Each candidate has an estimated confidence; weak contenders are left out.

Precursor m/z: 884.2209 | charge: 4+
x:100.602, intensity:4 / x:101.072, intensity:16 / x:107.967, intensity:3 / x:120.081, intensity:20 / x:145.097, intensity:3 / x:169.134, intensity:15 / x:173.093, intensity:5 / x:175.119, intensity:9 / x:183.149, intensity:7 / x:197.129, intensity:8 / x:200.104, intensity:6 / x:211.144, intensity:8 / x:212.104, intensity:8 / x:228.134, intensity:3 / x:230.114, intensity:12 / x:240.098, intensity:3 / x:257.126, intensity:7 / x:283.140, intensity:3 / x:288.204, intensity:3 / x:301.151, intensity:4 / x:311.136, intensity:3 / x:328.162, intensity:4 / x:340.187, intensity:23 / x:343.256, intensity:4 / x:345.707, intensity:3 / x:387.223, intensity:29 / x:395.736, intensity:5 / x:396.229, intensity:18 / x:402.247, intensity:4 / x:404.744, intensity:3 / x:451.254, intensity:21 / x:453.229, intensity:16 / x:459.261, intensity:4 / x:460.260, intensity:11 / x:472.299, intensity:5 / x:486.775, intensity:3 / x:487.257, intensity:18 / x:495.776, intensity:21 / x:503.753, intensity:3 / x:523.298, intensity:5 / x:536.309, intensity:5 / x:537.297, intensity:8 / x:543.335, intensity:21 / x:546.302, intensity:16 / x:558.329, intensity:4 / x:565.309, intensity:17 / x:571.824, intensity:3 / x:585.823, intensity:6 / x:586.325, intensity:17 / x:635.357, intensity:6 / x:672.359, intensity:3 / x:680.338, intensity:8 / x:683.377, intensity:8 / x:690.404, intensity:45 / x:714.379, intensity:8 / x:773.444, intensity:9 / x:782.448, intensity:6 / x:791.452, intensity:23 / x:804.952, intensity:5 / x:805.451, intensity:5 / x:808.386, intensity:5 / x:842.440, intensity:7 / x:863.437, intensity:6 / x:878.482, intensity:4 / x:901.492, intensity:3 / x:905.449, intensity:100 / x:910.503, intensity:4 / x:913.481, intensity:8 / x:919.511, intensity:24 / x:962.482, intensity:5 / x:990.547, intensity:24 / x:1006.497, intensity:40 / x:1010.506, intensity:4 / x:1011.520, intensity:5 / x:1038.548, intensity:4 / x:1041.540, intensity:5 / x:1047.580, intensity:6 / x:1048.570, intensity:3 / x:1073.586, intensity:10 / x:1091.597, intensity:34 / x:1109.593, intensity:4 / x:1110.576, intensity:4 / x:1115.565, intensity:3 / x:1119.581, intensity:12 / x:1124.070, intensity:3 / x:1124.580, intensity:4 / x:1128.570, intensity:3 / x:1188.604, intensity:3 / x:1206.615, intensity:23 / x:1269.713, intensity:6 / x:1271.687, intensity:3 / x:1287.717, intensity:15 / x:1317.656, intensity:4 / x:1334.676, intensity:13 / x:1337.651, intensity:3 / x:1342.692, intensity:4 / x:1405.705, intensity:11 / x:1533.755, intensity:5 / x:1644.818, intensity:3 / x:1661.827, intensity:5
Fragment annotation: 175.119 [y1+]; 288.204 [y2+]; 402.247 [y3+]; 565.309 [y4+]; 680.338 [y5+]; 905.449 [y7+]; 453.229 [y7++]; 1006.497 [y8+]; 503.753 [y8++]; 1119.581 [y9+]; 1206.615 [y10+]; 1334.676 [y11+]; 1405.705 [y12+]; 1533.755 [y13+]; 1661.827 [y14+]; 1124.070 [y19++]; 343.256 [b1+]; 472.299 [b2+]; 543.335 [b3+]; 690.404 [b4+]; 791.452 [b5+]; 919.511 [b6+]; 990.547 [b7+]; 1091.597 [b8+]; 1287.717 [b10+]; 1188.604 [y10-H2O+]; 1317.656 [y11-NH3+]; 1115.565 [y19-NH3++]; 773.444 [b5-H2O+]; 901.492 [b6-H2O+]; 1073.586 [b8-H2O+]; 1269.713 [b10-H2O+]; 145.097 [internal AT-CO]; 169.134 [internal PV-CO]; 173.093 [internal AT]; 183.149 [internal PL-CO]; 197.129 [internal PV]; 200.104 [internal QA]; 211.144 [internal PL]; 212.104 [internal TQ-H2O]; 228.134 [internal VQ]; 230.114 [internal TQ]; 257.126 [internal QQ]; 283.140 [internal TQA-H2O]; 301.151 [internal TQA]; 328.162 [internal QQA]; 340.187 [internal PLE]; 487.257 [internal PLEF]; 536.309 [internal PVPLE]; 586.325 [internal PLEFV]; 683.377 [internal PVPLEF]; 714.379 [internal PLEFVQ]; 101.072 [immonium Q]; 120.081 [immonium F]; 1124.580 [y19++ isotope]
Sequences that fit:
- [TMT6plex]-LEAFTQATPVPLEFVQQAQSLTPQDYNLR | secure
Monoisotopic mass: 3532.8405 Da; Matched intensity: 71%; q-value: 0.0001; Source protein: Protein PRRC1 (Prrc1, Q3T1I4); Species: Rattus norvegicus; Order taken from the database: P9-V10, P11-V15, P23-Q24

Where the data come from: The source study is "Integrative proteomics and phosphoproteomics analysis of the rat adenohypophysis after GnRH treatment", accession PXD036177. Derived from Rattus norvegicus. Recorded for this sample: material: adenohypophysis; multiplexed conditions: negative control and GnRH (gonadorelin) treated. Proteolysis was carried out with trypsin. How were the spectra acquired? On Q Exactive HF, using HCD.